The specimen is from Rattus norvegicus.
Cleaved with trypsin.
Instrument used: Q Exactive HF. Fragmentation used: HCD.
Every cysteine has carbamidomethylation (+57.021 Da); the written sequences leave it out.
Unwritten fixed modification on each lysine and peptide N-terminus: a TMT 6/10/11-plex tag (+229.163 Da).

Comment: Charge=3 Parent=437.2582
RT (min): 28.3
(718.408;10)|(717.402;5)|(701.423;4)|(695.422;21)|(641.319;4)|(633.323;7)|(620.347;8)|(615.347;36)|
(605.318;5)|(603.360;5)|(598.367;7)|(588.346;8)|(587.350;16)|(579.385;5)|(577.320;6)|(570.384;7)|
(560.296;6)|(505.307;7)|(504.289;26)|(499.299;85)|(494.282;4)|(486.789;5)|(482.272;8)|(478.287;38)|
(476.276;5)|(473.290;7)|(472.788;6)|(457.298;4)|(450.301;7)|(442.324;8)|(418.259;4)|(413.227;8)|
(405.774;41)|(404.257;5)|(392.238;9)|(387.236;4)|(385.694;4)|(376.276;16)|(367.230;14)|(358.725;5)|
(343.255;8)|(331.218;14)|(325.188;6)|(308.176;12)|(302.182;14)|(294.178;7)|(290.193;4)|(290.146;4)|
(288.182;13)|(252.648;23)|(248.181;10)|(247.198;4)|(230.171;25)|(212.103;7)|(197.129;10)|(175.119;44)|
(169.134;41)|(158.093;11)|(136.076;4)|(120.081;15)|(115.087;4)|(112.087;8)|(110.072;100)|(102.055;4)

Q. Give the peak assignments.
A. 175.119 [y1 +R]; 499.299 [y4 +PNL]; 598.367 [y5 +V]; 695.422 [y6 +P]; 331.218 [b1 +T]; 478.287 [b2 +F]; 615.347 [b3 +H]; 308.176 [b3 2+]; 158.093 [y1-NH3]; 482.272 [y4-NH3]; 587.350 [a3]; 169.134 [int PV-CO]; 197.129 [int PV]; 212.103 [int PN]; 325.188 [int PNL]; 110.072 [immonium H]; 112.087 [immonium R-NH3]; 120.081 [immonium F]; 230.171 [whole tag]

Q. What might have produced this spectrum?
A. TFHPVPNLR (0.99)

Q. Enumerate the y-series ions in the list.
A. y1, y4, y5 and y6.